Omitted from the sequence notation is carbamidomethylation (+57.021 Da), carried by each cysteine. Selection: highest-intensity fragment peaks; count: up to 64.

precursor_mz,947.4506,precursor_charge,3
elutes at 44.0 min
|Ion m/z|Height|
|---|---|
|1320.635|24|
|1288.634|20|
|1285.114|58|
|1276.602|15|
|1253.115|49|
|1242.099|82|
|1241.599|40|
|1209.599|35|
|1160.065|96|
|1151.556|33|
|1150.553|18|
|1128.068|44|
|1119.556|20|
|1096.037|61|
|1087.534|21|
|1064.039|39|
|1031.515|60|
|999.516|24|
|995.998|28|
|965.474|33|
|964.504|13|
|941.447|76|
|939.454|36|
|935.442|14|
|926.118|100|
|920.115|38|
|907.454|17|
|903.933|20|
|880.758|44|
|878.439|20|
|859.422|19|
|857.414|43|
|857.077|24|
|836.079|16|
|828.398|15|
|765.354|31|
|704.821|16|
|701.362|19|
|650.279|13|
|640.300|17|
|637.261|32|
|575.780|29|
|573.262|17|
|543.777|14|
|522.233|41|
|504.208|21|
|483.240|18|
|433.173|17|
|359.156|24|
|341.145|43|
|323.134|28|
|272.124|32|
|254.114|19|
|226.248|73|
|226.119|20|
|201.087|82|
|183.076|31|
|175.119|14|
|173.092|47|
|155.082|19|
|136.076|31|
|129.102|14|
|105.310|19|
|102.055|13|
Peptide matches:
1. EAASYQEALARLEEEGQSLKDEM(+15.99)AR: 99%
PTMs: oxidation on M23
Chemical formula: C117H190N34O46S
Monoisotopic mass: 2839.3294 Da
Share of listed intensity explained: 81%
Observed mass: 2839.330 Da
Order not shown by the fragments: E1-A2, Y5-Q6, R11-E13, G16-Q17, E22-A24
Interpreted peaks:
102.055  a1
136.076  Imm-Y
173.092  a2
175.119  y1
183.076  b2-H2O
201.087  b2
254.114  b3-H2O
272.124  b3
341.145  b4-H2O
359.156  b4
483.240  y8++
504.208  b5-H2O
522.233  y4
543.777  y10-CH4SO++
573.262  y5-CH4SO
575.780  y10++
637.261  y5
640.300  y11++
650.279  b6
701.362  y6-CH4SO
704.821  y12++
765.354  y6
857.077  y22+++
857.414  y22+++ M+1
878.439  y7
880.758  y23+++
903.933  y15++
907.454  y16-CH4SO++
926.118  prec-CH4SO+++
939.454  y16++
941.447  prec-H2O+++
965.474  y8
995.998  y17++
999.516  y18-CH4SO++
1031.515  y18++
1064.039  y19-CH4SO++
1096.037  y19++
1150.553  y10
1151.556  b21-NH3++
1160.065  b21++
1209.599  y21-CH4SO++
1241.599  y21++
1242.099  y21++ M+1
1253.115  y22-CH4SO++
1276.602  y22-NH3++
1285.114  y22++
1288.634  y23-CH4SO++
1320.635  y23++

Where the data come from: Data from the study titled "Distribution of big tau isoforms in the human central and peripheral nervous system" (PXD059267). Taxonomy: Homo sapiens. Digestion protease: trypsin. MS2 spectra: HCD, acquired on Orbitrap Exploris 480.